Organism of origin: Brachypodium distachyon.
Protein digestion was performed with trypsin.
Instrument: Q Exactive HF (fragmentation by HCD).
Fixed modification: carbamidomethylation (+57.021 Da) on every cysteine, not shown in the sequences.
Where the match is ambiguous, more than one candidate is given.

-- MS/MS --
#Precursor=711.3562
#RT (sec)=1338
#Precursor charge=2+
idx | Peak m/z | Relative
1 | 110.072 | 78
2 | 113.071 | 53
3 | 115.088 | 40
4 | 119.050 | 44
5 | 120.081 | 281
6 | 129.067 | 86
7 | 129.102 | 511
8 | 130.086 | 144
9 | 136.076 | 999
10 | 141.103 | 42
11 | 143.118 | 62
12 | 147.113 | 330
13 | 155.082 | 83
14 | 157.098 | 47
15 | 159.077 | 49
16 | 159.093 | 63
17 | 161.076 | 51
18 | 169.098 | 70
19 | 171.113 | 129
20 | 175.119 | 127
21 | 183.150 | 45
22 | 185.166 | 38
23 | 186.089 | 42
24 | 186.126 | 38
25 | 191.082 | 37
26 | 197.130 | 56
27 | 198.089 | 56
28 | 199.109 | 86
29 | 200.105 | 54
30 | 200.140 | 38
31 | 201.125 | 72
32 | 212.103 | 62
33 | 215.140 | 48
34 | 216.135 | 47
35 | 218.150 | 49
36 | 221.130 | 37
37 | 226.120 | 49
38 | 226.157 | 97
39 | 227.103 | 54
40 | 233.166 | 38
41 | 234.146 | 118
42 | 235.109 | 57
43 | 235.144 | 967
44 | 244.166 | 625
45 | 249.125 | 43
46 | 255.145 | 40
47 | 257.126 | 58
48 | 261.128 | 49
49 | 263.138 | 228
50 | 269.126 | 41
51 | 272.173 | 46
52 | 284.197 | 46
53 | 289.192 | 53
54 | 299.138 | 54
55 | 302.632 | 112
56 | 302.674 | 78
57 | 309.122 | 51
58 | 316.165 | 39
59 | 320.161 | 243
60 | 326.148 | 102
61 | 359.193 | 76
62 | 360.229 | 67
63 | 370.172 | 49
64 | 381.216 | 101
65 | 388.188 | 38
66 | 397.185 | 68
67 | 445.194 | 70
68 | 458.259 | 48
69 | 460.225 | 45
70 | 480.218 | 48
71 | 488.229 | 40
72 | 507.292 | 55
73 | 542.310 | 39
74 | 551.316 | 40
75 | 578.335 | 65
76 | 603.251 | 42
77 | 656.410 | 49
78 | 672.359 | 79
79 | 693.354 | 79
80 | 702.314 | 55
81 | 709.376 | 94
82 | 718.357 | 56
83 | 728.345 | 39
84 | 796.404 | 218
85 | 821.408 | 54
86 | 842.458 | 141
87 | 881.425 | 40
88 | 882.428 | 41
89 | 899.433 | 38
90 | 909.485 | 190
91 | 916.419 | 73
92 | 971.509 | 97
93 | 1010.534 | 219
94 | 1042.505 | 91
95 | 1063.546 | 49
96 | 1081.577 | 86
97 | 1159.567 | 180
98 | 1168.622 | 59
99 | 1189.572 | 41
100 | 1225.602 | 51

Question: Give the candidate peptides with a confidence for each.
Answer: YVGMEGLDVVDPK [0.99]

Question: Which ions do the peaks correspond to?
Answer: 129.102 y1-H2O; 130.086 y1-NH3; 136.076 immonium Y; 143.118 internal GL-CO; 147.113 y1; 157.098 internal VG; 171.113 internal GL; 226.157 y2-H2O; 235.144 a2; 244.166 y2; 263.138 b2; 320.161 b3; 359.193 y3; 458.259 y4; 672.359 y6; 842.458 y8; 971.509 y9; 1159.567 y11

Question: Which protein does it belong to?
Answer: 4-coumarate--CoA ligase (LOC100835764, I1H6A1), residues 378 to 390.

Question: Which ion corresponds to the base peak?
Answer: m/z 136.076: immonium Y, the immonium ion of tyrosine.

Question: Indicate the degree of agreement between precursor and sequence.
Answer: theoretical_mz=711.3527; error=+4.9 ppm.